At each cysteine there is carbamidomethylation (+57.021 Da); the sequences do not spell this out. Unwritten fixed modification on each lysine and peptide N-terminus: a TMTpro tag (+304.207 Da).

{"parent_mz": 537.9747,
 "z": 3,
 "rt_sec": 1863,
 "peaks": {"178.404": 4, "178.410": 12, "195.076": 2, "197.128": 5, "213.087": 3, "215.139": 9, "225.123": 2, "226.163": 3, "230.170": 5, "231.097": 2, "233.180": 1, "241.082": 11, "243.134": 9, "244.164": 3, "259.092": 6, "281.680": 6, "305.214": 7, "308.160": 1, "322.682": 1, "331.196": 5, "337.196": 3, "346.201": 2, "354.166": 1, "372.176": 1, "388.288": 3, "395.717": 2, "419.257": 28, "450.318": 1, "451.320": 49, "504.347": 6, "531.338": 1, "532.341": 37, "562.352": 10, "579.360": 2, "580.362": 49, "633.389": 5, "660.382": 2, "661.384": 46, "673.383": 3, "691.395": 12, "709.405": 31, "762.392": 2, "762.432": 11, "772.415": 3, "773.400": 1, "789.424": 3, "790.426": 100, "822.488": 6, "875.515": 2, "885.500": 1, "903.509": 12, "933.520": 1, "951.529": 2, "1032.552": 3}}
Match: NLEELEEK
P(correct): 0.99
Formula: C58[13C]14H120N12[15N]4O24
Monoisotopic mass: 1610.9012 Da
Intensity explained: 88%
Bond coverage: 7 of 7
Neutral mass: 1610.902 Da
Stretches of unproven order: none
Fragment assignments: internal-LE-CO 215.139; internal-LE-H2O 225.123; y1 2+ 226.163; internal-EE-CO 231.097; internal-EE-H2O 241.082; internal-LE 243.134; internal-EE 259.092; y2-H2O 2+ 281.680; intact tag 305.214; y3-H2O 2+ 346.201; internal-LEE-H2O 354.166; internal-LEE 372.176; b1 419.257; y1 451.320; a2 504.347; b2 532.341; y2-H2O 562.352; y2 580.362; a3 633.389; b3 661.384; y3-H2O 691.395; y3 709.405; a4 762.432; b4-H2O 772.415; b4-NH3 773.400; b4 790.426; y4 822.488; a5 875.515; b5-H2O 885.500; b5 903.509; y5-H2O 933.520; y5 951.529; b6 1032.552

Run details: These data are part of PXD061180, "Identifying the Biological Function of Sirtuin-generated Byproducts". The material is from Homo sapiens. Sample details: strain: HCT116; material: cell lysate; extract: soluble fraction after 48-58 °C heat gradient; multiplexed treatments: water control, O-acetyl-ADP-ribose, ADP-ribose, nicotinamide, NAD, AMP (1 mM each). Digested with trypsin. Spectra were acquired by HCD fragmentation; the instrument was Orbitrap Fusion Lumos.